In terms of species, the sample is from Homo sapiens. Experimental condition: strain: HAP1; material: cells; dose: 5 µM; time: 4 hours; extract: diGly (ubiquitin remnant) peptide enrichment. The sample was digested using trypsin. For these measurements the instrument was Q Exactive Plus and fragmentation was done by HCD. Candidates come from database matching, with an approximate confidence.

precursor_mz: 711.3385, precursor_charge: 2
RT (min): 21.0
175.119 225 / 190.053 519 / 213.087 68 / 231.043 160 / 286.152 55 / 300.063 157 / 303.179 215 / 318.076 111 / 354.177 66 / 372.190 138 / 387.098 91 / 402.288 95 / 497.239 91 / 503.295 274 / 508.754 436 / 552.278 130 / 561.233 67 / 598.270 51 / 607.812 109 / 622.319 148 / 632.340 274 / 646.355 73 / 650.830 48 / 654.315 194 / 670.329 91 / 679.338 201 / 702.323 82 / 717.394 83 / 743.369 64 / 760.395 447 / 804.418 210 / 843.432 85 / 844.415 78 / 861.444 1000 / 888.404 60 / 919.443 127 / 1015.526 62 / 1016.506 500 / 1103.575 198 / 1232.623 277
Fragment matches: 175.12 [y(1)], 303.18 [y(2)], 503.30 [y(4)], 632.34 [y(5)], 760.40 [y(6)], 861.44 [y(7)], 1103.58 [y(8)], 1232.62 [y(9)], 190.05 [b(1)], 561.23 [b(3)], 286.15 [y(2)-17], 743.37 [y(6)-17], 372.19 [y(6)-17^2+], 843.43 [y(7)-18], 844.42 [y(7)-17], 607.81 [y(9)-18^2+], 497.24 [b(3)-64], 679.34 [prec-64^2+]
Potential peptides:
- [Acetyl]-M[Oxidation]EK[GG]TQETVQR	99%
Modifications: acetylation on the N-terminus, oxidation on M1 and a diglycine remnant of ubiquitin on K3
Formula: C56H96N18O23S
Monoisotopic mass: 1420.6616 Da
Precursor error: +0.6 ppm
Matched intensity: 59%
Bond coverage: 8 of 9
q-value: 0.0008
Taxon: Homo sapiens